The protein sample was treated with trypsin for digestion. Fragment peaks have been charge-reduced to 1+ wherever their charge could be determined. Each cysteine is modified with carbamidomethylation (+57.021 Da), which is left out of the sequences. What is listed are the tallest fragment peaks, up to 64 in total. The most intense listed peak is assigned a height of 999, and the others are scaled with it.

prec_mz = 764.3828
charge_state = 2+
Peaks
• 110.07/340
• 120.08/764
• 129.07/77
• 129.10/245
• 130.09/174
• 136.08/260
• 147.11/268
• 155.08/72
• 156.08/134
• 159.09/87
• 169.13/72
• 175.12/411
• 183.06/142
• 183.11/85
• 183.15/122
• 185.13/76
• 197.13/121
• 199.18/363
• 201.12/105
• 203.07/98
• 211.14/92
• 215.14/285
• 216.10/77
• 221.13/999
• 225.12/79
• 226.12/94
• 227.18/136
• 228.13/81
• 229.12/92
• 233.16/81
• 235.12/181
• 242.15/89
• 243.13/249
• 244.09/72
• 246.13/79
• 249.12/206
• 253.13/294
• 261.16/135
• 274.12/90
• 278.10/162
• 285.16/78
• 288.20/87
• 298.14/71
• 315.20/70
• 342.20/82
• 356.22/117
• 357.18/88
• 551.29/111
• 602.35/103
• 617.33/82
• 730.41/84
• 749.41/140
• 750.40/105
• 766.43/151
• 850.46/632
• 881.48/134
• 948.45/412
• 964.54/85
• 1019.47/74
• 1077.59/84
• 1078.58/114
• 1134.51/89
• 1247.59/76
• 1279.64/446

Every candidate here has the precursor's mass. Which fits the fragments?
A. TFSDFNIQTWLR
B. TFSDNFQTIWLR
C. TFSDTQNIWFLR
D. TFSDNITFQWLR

Answer: D (TFSDNITFQWLR).

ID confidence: 99%
Interpreted peaks: 120.08 (immonium F), 159.09 (immonium W), 175.12 (y1), 221.13 (a2), 249.12 (b2), 288.20 (y2), 602.35 (y4), 749.41 (y5), 850.46 (y6), 1077.59 (y8), 1279.64 (y10)